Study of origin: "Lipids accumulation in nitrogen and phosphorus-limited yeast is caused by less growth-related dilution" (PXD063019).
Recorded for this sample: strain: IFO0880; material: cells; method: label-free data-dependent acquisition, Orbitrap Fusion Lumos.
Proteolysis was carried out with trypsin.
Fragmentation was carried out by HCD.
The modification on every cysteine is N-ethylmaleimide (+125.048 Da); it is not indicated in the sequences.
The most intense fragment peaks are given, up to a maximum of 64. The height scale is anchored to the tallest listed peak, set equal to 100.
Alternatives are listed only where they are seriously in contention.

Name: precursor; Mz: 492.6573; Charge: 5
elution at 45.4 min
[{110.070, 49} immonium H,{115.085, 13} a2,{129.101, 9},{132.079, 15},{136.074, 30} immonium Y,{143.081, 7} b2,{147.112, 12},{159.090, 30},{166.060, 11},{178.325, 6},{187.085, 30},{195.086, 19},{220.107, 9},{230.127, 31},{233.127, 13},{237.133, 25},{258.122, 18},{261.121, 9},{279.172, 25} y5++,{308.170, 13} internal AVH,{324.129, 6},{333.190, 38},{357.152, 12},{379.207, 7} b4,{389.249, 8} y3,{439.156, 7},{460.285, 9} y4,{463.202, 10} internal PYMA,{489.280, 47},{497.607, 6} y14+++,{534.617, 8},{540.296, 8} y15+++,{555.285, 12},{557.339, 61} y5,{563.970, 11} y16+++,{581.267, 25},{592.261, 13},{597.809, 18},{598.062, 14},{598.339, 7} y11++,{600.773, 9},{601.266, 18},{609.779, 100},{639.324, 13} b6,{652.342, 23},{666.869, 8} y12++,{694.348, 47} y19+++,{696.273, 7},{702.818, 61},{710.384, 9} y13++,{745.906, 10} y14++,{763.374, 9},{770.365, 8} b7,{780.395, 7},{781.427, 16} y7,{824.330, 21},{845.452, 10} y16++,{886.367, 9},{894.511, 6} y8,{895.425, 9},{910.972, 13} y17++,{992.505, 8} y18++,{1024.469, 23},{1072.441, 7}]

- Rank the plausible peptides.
  AAVHPYMAQASHSTLLSHPALTR 99%